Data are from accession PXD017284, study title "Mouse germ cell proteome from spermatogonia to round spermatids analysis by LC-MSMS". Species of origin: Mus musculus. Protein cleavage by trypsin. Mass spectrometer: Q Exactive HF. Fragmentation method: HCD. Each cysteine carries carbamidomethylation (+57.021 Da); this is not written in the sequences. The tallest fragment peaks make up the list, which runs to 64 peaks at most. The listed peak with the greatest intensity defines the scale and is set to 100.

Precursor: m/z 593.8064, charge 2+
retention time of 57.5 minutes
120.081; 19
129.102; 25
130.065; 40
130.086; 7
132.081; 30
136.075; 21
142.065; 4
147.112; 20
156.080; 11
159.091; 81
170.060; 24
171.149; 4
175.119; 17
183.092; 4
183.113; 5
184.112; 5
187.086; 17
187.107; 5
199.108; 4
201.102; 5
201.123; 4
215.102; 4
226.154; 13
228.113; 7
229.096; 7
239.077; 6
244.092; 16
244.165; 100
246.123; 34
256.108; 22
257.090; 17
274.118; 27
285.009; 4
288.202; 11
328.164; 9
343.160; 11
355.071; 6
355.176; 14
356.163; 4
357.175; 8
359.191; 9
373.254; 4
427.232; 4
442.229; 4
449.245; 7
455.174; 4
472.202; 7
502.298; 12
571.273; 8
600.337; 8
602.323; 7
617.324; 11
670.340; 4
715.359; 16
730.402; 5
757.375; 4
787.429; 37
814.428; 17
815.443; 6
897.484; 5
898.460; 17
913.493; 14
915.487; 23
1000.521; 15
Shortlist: {"WSVVDQIDPK": 0.99}
Modified residues: none; Calculated monoisotopic mass: 1185.6030 Da; Precursor mass error: -4.0 ppm; Matched intensity: 52%; Bonds covered: 8 of 9; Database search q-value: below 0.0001; Protein: Zinc finger protein 318 (Znf318, Q99PP2); Position in protein: 1683-1692; Taxon: Mus musculus; Neutral mass: 1185.598 Da
Peak annotations: y1-H2O (129.102), y1-NH3 (130.086), y1 (147.112), immonium W (159.091), internal SV (187.107), internal VD (215.102), y2-H2O (226.154), internal DQ (244.092), y2 (244.165), a2 (246.123), b2-H2O (256.108), b2 (274.118), internal VDQ (343.160), b3-H2O (355.176), internal DQI (357.175), y3 (359.191), internal VVDQ (442.229), internal DQID (472.202), y5 (600.337), y6 (715.359), y7 (814.428), y8 (913.493), y9 (1000.521)
Likely interfering peptide: SWQGLDEVVR (2+, m/z 594.80): y1 (175.119), y3 (373.254), y4 (502.298), y5 (617.324), y6 (730.402), y7 (787.429), y8 (915.487)